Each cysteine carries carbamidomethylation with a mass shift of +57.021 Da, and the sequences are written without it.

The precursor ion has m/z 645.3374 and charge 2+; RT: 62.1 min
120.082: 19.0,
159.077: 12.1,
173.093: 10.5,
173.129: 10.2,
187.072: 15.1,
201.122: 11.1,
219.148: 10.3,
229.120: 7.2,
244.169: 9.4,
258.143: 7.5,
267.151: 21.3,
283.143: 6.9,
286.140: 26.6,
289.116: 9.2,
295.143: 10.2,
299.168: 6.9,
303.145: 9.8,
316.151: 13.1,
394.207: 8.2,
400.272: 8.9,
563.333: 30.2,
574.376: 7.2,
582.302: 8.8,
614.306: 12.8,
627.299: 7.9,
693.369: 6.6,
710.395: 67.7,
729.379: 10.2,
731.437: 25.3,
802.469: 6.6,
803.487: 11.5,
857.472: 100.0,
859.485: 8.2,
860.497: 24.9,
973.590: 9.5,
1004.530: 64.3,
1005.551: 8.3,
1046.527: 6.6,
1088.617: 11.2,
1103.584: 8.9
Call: GEVFFFYRPK (99%)
PTMs: none
Mass error: -0.2 ppm
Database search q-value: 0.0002
Order not shown by the fragments: G1-E2, P9-K10
Assigned peaks:
immonium F 120.08
a2 159.08
b2 187.07
EV-CO internal 201.12
EV internal 229.12
y2 244.17
a3 258.14
FF-CO internal 267.15
b3 286.14
FF internal 295.14
y3 400.27
y4 563.33
y5-NH3 693.37
y5 710.40
y6 857.47
y7 1004.53
b8 1046.53
y8 1103.58

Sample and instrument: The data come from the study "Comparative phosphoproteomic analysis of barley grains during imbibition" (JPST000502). Sample details: organism: Hordeum vulgare; strain: Golden Promise; material: embryo; extract: phosphopeptide enrichment (HAMMOC, titania). The proteins had been digested by trypsin. Recorded on TripleTOF 5600.